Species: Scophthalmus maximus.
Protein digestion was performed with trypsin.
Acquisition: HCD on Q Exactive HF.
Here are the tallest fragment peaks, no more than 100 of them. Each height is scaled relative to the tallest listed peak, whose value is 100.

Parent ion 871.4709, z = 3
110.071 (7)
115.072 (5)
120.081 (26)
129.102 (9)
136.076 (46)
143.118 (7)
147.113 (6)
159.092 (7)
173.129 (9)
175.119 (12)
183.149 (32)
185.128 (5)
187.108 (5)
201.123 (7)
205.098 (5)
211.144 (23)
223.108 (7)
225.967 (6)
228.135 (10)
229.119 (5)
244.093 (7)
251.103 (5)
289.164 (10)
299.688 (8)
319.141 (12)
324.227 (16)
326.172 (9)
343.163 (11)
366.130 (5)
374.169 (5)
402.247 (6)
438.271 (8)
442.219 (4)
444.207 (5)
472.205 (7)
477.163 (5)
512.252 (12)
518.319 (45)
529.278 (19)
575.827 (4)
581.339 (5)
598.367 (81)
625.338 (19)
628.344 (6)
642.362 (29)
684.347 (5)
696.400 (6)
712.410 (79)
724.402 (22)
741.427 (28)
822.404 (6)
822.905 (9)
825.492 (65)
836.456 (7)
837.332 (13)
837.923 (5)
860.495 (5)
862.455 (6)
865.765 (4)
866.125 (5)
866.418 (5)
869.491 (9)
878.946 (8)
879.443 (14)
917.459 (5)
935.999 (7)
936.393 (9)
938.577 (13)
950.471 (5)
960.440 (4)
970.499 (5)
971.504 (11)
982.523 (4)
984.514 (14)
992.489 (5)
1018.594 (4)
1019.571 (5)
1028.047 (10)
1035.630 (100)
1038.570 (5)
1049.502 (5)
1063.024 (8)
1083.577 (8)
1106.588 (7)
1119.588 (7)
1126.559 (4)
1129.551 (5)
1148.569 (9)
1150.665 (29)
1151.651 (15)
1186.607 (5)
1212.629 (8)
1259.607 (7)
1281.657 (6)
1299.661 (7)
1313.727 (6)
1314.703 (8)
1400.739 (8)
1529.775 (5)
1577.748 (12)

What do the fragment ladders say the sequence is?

The precursor at m/z 871.4709, charge 3+, has a neutral mass of 2611.391 Da.

The y ions, taken from the C-terminus, build up from water plus a proton (19.018):
y1 175.119: +156.101 = R
y2 289.164: +114.045 = N
y3 402.247: +113.083 = L/I
y5 598.367: +196.120 = a gap consistent with P + V
y6 712.410: +114.043 = N
y7 825.492: +113.082 = L/I
y8 938.577: +113.085 = L/I
y9 1035.630: +97.053 = P
y10 1150.665: +115.035 = D
y11 1313.727: +163.062 = Y
y12 1400.739: +87.012 = S
y13 1529.775: +129.036 = E
Spacing between the final y ion and MH+: 1082.62 = an unresolved gap

Series: b; read from: N-terminus; start: a proton (1.007):
b2 205.098: +204.091 = a gap consistent with F + G
b3 319.141: +114.043 = N
b5 529.278: +210.137 = a gap consistent with L/I + P
b6 642.362: +113.084 = L/I
b7 741.427: +99.065 = V
b8 869.491: +128.064 = Q
b9 984.514: +115.023 = D
b10 1083.577: +99.063 = V
b11 1212.629: +129.052 = E
b12 1299.661: +87.032 = S
b14 1577.748: +278.087 = a gap consistent with D + Y, or M + M(+15.99)

These steps get as far as <gap 204.091>N<gap 210.137>LVQDVESYDPLLN<gap 196.120>LNR, leaving the gaps open. I and L are not distinguished.

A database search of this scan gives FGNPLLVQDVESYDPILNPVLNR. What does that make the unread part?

The gap of 204.091 is FG, calculated 204.090.
The gap of 210.137 is PL, calculated 210.137.
The gap of 196.120 is PV, calculated 196.121.
Its calculated mass is 2611.365 Da, and the precursor gives 2611.391.

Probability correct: 0.90
Ions assigned: 1035.63 = y9; 598.37 = y5; 712.41 = y6; 825.49 = y7; 136.08 = immonium Y; 518.32 = y9++; 183.15 = internal PL-CO; 642.36 = b6; 1150.67 = y10; 741.43 = b7; 120.08 = immonium F; 211.14 = internal PL; 724.40 = b7-NH3; 529.28 = b5; 625.34 = b6-NH3; 324.23 = internal PLL; 984.51 = b9; 938.58 = y8; 512.25 = b5-NH3; 1577.75 = b14; 319.14 = b3; 175.12 = y1; 343.16 = internal VQD; 289.16 = y2; 228.14 = internal VQ; 326.17 = internal DPI; 869.49 = b8; 1400.74 = y12; 438.27 = internal NPLL; 299.69 = y5++; 1083.58 = b10; 1212.63 = b11; 244.09 = internal QD; 201.12 = internal VE-CO; 472.21 = internal QDVE; 1299.66 = b12; 223.11 = internal SY-CO; 1313.73 = y11; 402.25 = y3; 1281.66 = b12-H2O; 366.13 = internal SYD; 251.10 = internal SY; 581.34 = y5-NH3; 229.12 = internal VE; 1529.78 = y13; 205.10 = b2; 1018.59 = y9-NH3; 575.83 = y10++